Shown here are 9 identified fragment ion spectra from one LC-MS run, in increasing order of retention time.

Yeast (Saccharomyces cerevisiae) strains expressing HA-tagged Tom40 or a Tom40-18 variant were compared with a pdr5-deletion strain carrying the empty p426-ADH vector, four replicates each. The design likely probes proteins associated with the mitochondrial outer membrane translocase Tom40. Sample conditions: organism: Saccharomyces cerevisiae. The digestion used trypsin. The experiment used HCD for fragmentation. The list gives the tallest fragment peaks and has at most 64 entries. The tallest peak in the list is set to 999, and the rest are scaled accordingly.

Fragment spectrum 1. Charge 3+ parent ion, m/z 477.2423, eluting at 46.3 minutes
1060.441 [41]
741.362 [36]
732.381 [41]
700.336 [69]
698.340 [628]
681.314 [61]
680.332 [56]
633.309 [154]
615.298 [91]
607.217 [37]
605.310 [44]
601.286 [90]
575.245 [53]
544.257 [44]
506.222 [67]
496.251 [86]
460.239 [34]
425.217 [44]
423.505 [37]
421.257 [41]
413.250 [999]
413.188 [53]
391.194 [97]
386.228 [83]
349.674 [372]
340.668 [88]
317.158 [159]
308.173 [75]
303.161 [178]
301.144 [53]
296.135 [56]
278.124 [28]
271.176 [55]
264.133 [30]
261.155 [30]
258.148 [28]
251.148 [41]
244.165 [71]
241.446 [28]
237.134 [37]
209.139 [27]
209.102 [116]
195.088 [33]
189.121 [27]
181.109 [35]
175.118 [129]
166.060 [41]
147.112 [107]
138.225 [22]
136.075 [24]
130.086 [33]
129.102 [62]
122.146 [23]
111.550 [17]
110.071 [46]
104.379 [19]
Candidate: AHSISHVPGTHMR [secure]
Theoretical neutral mass: 1428.7045 Da
Precursor error: +0.4 ppm
Explained intensity: 49%
Ion assignments: 175.118 = y1, 544.257 = y4, 601.286 = y5, 301.144 = y5^2+, 698.340 = y6, 349.674 = y6^2+, 209.102 = b2, 296.135 = b3, 496.251 = b5, 633.309 = b6, 317.158 = b6^2+, 732.381 = b7, 680.332 = y6-H2O, 681.314 = y6-NH3, 340.668 = y6-H2O^2+, 278.124 = b3-H2O, 615.298 = b6-H2O, 181.109 = a2, 605.310 = a6, 209.139 = internal HV-CO, 237.134 = internal HV, 425.217 = internal HSIS, 110.071 = imm. H

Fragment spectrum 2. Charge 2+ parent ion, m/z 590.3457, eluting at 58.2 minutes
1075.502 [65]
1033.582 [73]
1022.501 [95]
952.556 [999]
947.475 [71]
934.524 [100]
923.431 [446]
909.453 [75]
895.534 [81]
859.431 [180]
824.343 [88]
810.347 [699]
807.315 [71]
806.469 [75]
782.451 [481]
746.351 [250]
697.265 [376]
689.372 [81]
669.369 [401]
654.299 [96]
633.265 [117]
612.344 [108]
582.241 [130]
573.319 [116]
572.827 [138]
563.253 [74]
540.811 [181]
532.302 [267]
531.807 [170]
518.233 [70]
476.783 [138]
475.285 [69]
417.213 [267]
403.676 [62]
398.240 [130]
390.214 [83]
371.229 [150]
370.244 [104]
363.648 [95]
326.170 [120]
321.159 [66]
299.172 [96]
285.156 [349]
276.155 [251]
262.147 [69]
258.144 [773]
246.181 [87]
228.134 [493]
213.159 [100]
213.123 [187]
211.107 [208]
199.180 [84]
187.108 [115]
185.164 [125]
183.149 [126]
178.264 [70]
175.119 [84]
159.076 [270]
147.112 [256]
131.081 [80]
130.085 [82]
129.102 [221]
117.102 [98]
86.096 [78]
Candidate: VQGLIGHASAVK [secure]
Theoretical neutral mass: 1178.6772 Da
Precursor error: -0.3 ppm
Explained intensity: 53%
Ion assignments: 147.112 = y1, 246.181 = y2, 475.285 = y5, 612.344 = y6, 669.369 = y7, 782.451 = y8, 895.534 = y9, 952.556 = y10, 476.783 = y10^2+, 540.811 = y11^2+, 228.134 = b2, 285.156 = b3, 398.240 = b4, 1033.582 = b11, 129.102 = y1-H2O, 130.085 = y1-NH3, 531.807 = y11-H2O^2+, 532.302 = y11-NH3^2+, 211.107 = b2-NH3, 370.244 = a4, 131.081 = internal AS-CO, 159.076 = internal AS, 258.144 = internal SAV, 299.172 = internal QGL, 86.096 = imm. L/I

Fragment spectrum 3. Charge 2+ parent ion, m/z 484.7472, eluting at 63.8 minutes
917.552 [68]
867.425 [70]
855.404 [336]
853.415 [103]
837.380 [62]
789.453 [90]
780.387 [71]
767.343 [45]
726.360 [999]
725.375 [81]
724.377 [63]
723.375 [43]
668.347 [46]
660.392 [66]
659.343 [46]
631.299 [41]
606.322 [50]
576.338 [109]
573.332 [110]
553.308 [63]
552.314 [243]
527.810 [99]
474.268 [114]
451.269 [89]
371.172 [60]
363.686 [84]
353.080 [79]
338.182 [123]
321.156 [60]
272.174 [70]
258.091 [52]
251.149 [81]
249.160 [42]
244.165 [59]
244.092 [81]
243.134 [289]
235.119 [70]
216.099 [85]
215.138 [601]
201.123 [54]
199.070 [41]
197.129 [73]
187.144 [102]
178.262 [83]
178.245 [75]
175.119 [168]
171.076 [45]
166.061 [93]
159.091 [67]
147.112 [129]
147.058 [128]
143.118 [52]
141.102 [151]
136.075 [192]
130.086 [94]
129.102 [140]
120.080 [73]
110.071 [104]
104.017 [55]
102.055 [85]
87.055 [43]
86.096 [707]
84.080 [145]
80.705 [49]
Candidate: LEC[+71.0371]TIYR [probable]
Ion assignments: 175.119 = y1, 338.182 = y2, 451.269 = y3, 552.314 = y4, 726.360 = y5, 363.686 = y5^2+, 855.404 = y6, 243.134 = b2, 321.156 = y2-NH3, 215.138 = a2, 86.096 = imm. L/I, 102.055 = imm. E, 136.075 = imm. Y

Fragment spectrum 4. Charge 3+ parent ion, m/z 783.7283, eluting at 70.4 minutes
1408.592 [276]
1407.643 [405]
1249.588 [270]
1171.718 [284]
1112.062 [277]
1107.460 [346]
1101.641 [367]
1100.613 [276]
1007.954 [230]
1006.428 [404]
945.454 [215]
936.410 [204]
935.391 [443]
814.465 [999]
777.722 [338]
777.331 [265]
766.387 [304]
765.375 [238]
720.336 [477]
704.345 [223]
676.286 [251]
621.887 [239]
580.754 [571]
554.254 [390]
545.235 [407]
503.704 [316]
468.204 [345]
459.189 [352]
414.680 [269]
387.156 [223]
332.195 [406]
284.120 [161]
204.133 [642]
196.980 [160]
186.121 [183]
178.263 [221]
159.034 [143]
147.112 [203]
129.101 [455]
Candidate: RDDSMATSAATAASAKPDALTIGK [probable]
Theoretical neutral mass: 2348.1642 Da
Precursor error: -0.5 ppm
Explained intensity: 52%
Ion assignments: 147.112 = y1, 204.133 = y2, 814.465 = y8, 1100.613 = y11, 387.156 = b3, 777.331 = b7, 935.391 = b9, 468.204 = b9^2+, 1006.428 = b10, 1107.460 = b11, 1407.643 = b15, 129.101 = y1-H2O, 459.189 = b9-H2O^2+, 545.235 = b11-H2O^2+, 580.754 = b12-H2O^2+, 777.722 = p-H2O^3+

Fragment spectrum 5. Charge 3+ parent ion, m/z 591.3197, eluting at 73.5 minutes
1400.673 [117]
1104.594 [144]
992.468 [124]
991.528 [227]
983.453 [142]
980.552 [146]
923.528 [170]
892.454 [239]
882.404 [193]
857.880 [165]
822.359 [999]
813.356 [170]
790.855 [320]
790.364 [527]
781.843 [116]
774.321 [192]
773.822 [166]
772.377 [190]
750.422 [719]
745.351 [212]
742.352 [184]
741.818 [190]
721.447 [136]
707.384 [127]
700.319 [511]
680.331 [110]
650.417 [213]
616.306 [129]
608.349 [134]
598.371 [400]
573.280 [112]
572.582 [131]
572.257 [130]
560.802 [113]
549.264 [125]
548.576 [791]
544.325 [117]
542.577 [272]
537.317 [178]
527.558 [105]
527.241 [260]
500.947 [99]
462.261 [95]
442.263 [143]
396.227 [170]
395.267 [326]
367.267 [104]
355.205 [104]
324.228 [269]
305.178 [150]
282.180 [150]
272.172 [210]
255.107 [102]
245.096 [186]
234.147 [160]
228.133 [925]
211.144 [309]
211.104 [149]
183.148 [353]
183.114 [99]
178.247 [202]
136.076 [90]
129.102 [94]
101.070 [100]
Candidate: GSQPGLQLVGQYSGKPR [probable]
Theoretical neutral mass: 1770.9377 Da
Precursor error: -0.2 ppm
Explained intensity: 14%
Ion assignments: 272.172 = y2, 544.325 = y5, 707.384 = y6, 892.454 = y8, 991.528 = y9, 1104.594 = y10, 750.422 = y14^2+, 255.107 = b3-H2O, 101.070 = imm. Q, 136.076 = imm. Y

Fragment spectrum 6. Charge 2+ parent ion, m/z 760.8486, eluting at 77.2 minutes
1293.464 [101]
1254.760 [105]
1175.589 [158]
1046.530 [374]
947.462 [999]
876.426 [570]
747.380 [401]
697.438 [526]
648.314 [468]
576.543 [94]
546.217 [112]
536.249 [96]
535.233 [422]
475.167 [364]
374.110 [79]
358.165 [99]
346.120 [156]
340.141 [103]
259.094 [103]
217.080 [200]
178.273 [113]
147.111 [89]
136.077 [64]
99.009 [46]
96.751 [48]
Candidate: TDEEVAEVIGC[+71.0371]ER [probable]
Ion assignments: 535.233 = y4, 648.314 = y5, 747.380 = y6, 876.426 = y7, 947.462 = y8, 1046.530 = y9, 217.080 = b2, 346.120 = b3, 475.167 = b4, 259.094 = internal EE

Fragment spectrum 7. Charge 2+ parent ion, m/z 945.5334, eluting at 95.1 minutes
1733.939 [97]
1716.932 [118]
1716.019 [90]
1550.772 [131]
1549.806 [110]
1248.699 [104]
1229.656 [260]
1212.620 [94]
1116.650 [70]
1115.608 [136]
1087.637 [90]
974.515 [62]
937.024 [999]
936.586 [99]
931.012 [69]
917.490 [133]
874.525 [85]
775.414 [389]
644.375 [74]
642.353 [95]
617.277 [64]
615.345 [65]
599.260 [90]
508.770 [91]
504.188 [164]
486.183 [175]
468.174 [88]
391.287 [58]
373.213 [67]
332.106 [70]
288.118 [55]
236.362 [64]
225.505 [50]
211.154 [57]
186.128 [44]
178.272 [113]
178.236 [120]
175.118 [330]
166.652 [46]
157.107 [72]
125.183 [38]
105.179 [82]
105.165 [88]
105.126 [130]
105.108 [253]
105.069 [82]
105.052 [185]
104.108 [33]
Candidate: RVLSGEFQVVNPYLLR [probable]
Theoretical neutral mass: 1889.0523 Da
Precursor error: -0.0 ppm
Explained intensity: 45%
Ion assignments: 175.118 = y1, 874.525 = y7, 1248.699 = y10, 1733.939 = y15, 642.353 = b6, 917.490 = b8, 508.770 = b9^2+, 1115.608 = b10, 1229.656 = b11, 615.345 = b11^2+, 157.107 = y1-H2O, 644.375 = y5-NH3, 1716.932 = y15-NH3, 1212.620 = b11-NH3, 937.024 = p-NH3^2+

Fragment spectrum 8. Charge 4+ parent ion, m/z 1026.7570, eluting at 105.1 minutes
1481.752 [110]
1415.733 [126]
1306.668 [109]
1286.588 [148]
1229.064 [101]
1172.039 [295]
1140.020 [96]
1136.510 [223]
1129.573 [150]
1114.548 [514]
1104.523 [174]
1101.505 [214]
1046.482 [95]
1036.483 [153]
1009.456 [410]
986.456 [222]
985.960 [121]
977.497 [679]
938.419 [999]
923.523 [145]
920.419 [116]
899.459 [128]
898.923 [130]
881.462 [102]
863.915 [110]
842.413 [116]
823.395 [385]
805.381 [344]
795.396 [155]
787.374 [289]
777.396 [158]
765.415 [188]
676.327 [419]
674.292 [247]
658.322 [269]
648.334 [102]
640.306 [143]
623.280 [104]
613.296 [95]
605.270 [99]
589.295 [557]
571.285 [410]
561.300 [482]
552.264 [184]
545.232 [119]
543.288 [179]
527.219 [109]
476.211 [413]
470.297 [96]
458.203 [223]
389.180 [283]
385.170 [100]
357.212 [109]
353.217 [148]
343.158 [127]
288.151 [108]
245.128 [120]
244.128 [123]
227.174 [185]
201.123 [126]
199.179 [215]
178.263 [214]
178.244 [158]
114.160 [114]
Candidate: IISGVYSGVTTVELDNLAAETC[+71.0371]AYM[+15.9949]TTVHPDYATLAAR [probable]
Ion assignments: 765.415 = y7, 977.497 = y9, 1114.548 = y10, 1415.733 = y13, 898.923 = y16^2+, 985.960 = y17^2+, 1036.483 = y18^2+, 1136.510 = y20^2+, 1172.039 = y21^2+, 1009.456 = y27^3+, 227.174 = b2, 470.297 = b5, 777.396 = b8, 1306.668 = b13, 353.217 = b4-H2O, 199.179 = a2, 244.128 = internal SGV, 343.158 = internal LDN, 357.212 = internal ISGV, 986.456 = y17^2+ M+1

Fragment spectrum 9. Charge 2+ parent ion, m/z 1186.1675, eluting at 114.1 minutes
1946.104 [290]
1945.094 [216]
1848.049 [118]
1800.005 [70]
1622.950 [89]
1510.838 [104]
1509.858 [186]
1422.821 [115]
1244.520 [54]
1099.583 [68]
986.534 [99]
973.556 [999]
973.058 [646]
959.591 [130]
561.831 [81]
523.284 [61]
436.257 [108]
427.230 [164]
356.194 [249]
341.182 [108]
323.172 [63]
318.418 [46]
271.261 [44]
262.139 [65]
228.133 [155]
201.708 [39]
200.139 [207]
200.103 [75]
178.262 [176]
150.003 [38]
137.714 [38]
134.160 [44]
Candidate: NIQAPPGAISPILLYFSTLLDK [probable]
Theoretical neutral mass: 2370.3199 Da
Precursor error: +0.2 ppm
Explained intensity: 80%
Ion assignments: 262.139 = y2, 986.534 = y8, 1099.583 = y9, 1422.821 = y12, 1509.858 = y13, 1622.950 = y14, 1848.049 = y17, 1945.094 = y18, 973.058 = y18^2+, 228.133 = b2, 356.194 = b3, 427.230 = b4, 200.139 = a2, 200.103 = internal QA, 323.172 = internal APPG, 436.257 = internal PPGAI, 523.284 = internal PPGAIS, 973.556 = y18^2+ M+1, 1946.104 = y18 M+1